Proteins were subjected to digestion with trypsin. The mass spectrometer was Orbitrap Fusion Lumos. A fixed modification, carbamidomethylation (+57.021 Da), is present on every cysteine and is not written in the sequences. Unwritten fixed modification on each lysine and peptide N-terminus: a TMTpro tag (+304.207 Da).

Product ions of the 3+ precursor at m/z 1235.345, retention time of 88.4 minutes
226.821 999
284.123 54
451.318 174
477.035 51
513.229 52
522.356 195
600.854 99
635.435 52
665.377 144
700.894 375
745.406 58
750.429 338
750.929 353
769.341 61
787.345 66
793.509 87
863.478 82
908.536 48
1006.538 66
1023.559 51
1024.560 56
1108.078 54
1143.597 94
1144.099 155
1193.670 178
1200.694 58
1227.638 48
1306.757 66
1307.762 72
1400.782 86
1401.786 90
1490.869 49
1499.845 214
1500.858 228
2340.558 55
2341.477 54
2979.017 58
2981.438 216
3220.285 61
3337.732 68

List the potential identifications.
* GKFMQEAVPEGTGAMAAIIGLDDASIAK	almost certain

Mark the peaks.
y1 +K at 451.318, y2 +A at 522.356, y3 +I at 635.435, y5 +AS at 793.509, y6 +D at 908.536, y7 +D at 1023.559, y9 +GL at 1193.670, y10 +I at 1306.757, y12 +AI at 1490.869, b5 at 1200.694, b5²⁺ at 600.854, b6²⁺ +E at 665.377, b7 +A at 1400.782, b7²⁺ at 700.894, b8 +V at 1499.845, b8²⁺ at 750.429, b10²⁺ +PE at 863.478, b14²⁺ at 1006.538, y21-NH3²⁺ at 1144.099, int. PEG at 284.123, int. PEGTGA at 513.229, b8²⁺ isotope at 750.929, y7 isotope at 1024.560, y10 isotope at 1307.762, b7 isotope at 1401.786, b8 isotope at 1500.858

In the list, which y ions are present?
y1, y2, y3, y5, y6, y7, y9, y10 and y12.

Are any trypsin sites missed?
1, namely after K2.